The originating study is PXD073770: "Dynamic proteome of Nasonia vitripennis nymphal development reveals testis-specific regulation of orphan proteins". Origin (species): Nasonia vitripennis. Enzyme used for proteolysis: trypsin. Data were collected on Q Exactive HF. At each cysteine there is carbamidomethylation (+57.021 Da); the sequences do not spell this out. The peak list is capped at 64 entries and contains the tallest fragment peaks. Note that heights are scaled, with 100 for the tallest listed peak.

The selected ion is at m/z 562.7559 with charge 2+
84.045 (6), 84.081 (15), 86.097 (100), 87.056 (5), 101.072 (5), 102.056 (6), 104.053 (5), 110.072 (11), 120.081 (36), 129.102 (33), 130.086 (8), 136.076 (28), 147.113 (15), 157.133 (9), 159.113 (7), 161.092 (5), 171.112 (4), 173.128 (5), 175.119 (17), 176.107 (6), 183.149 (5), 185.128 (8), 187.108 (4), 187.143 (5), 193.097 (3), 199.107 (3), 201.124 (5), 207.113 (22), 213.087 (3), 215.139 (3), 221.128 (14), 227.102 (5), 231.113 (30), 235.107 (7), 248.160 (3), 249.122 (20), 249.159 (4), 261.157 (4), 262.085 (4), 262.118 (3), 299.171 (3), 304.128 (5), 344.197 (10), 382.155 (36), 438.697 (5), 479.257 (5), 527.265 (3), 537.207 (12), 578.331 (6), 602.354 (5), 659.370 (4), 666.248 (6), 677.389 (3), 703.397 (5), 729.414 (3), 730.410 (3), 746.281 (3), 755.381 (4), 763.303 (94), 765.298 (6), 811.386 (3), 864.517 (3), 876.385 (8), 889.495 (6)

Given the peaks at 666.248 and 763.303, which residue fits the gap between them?
The spacing of 97.055 matches proline (P), whose residue mass is 97.053.

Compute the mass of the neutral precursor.
Neutral mass = 2 × (m/z − 1.00728) = 1123.497 Da.

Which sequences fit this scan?
- FTIPESCDR [confident]

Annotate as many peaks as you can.
175.12 (y1), 537.21 (y4), 666.25 (y5), 763.30 (y6), 382.16 (y6 2+), 876.39 (y7), 438.70 (y7 2+), 249.12 (b2), 746.28 (y6-NH3), 231.11 (b2-H2O), 344.20 (b3-H2O), 221.13 (a2), 187.14 (int TI-CO), 199.11 (int PE-CO), 215.14 (int TI), 227.10 (int PE), 84.05 (Imm-E-H2O), 86.10 (Imm-L/I), 102.06 (Imm-E), 120.08 (Imm-F)

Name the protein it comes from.
Groucho/TLE N-terminal Q-rich domain-containing protein (A0A7M7Q4T4), residues 117 to 125; the same sequence is also encoded elsewhere (other genes: 31).

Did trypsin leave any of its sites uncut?
No missed cleavages.